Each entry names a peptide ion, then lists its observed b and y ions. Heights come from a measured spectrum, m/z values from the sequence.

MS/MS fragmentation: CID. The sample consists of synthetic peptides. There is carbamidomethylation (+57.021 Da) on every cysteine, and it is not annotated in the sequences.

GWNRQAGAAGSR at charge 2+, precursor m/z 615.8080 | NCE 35
175.1190  6 y1
244.1080  22 b2
262.1510  6 y2
319.1725  16 y3
357.1775  4 b6++
358.1510  2 b3
390.2096  24 y4
421.2068  4 b8++
437.2361  16 y9++
456.7254  10 b9++
461.2467  24 y5
485.2361  16 b10++
494.2576  14 y10++
514.2521  54 b4
518.2681  64 y6
528.7521  12 b11++
587.2972  26 y11++
589.3052  100 y7
642.3107  16 b5
713.3478  30 b6
717.3638  92 y8
770.3693  20 b7
841.4064  62 b8
912.4435  58 b9
969.4650  24 b10
987.5079  12 y10
1056.4969  46 b11

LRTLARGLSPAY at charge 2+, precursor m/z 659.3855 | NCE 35
253.1183  44 y2
270.1924  17 b2
350.1711  51 y3
356.2348  17 b6++
371.2401  7 b3
384.7456  10 b7++
437.2031  22 y4
441.2876  15 b8++
474.2691  2 y9++
484.3242  5 b4
484.8036  54 b9++
524.7929  17 y10++
533.3300  10 b10++
550.2871  7 y5
555.3613  49 b5
568.8486  88 b11++
602.8435  29 y11++
607.3086  7 y6
711.4624  12 b6
763.4097  12 y7
768.4839  2 b7
834.4468  24 y8
881.5679  2 b8
947.5309  29 y9
1048.5786  100 y10
1136.6898  2 b11

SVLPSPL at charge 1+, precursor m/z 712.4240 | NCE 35
229.1547  24 y2
300.1918  4 b3
316.1867  3 y3
397.2445  1 b4
413.2395  100 y4
484.2766  16 b5
526.3235  13 y5
581.3293  14 b6

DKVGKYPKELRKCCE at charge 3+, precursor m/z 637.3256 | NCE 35
244.1292  8 b2
308.0911  4 y2
343.1976  6 b3
346.1923  1 b6++
394.7187  1 b7++
400.2191  3 b4
433.2046  16 y6++
458.7662  2 b8++
468.1217  2 y3
523.2875  8 b9++
528.3140  10 b5
561.7734  5 y8++
579.8295  9 b10++
596.2167  7 y4
610.2997  15 y9++
657.8801  5 b11++
691.3774  21 b6
721.9276  4 b12++
752.3178  4 y5
755.8789  10 y11++
784.3896  84 y12++
788.4301  3 b7
801.9429  5 b13++
833.9238  100 y13++
865.4019  3 y6
881.9582  4 b14++
916.5251  1 b8
994.4445  1 y7
1045.5676  2 b9
1219.5922  4 y9